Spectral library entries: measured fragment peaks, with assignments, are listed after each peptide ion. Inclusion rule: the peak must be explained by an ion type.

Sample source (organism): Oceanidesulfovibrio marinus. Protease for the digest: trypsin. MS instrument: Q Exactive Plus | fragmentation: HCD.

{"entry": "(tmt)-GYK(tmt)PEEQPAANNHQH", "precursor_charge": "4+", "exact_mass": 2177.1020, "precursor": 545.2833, "mzs": [101.0712, 102.0551, 110.0714, 141.1019, 156.0765, 169.0968, 227.1024, 266.1239, 267.1082, 284.1349, 356.1443, 404.2592, 421.1933, 444.7059, 517.3068, 535.2344, 581.8280, 632.2529, 637.3455, 645.8574, 649.2777, 703.2866, 720.3163, 721.3897, 791.3507, 888.4059], "intensities": [21, 9, 22, 8, 16, 9, 9, 9, 7, 5, 11, 93, 8, 21, 62, 6, 83, 5, 7, 100, 11, 5, 22, 6, 9, 18], "annotation": ["imm Q", "imm E", "imm H", "internal-PA-CO", "y1", "internal-PA", "internal-PE", "y2-H2O", "y2-NH3", "y2", "internal-PEE", "b3++", "y3", "y8++", "b5++", "y4", "b6++", "y5-NH3", "b7-NH3++", "b7++", "y5", "y6-NH3", "y6", "b9-NH3++", "y7", "y8"]}
ID confidence: 99%

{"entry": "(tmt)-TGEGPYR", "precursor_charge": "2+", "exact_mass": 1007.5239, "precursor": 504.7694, "mzs": [112.0872, 158.0921, 175.1187, 230.1698, 331.2165, 475.2292, 489.2866, 492.2556, 495.7639, 517.2809, 574.3026, 678.3173, 806.4219, 834.4218], "intensities": [16, 29, 100, 43, 14, 14, 18, 82, 25, 60, 83, 17, 26, 20], "annotation": ["imm R-NH3", "y1-NH3", "y1", "whole tag", "b1", "y4-NH3", "a3", "y4", "parent-H2O++", "b3", "b4", "y6", "a6", "b6"]}
ID confidence: 90%

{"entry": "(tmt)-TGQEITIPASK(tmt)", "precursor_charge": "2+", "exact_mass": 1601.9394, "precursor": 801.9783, "mzs": [230.1697, 303.2221, 331.2169, 376.2749, 388.2383, 463.3065, 488.3023, 516.2969, 534.3439, 617.3434, 631.3965, 645.3395, 730.4279, 744.4809, 758.4239, 792.9715, 841.4608, 845.5281, 859.4708, 944.5593, 954.5441, 958.6119, 972.5548, 1087.6530, 1140.6376, 1272.7324], "intensities": [31, 3, 12, 12, 5, 12, 3, 9, 3, 4, 100, 22, 3, 9, 16, 17, 4, 18, 26, 4, 12, 9, 36, 4, 2, 4], "annotation": ["whole tag", "a1", "b1", "y1", "b2", "y2", "a3", "b3", "y3", "a4", "y4", "b4", "a5", "y5", "b5", "parent-H2O++", "b6-H2O", "y6", "b6", "a7", "b7-H2O", "y7", "b7", "y8", "b9", "y10"]}
ID confidence: 99%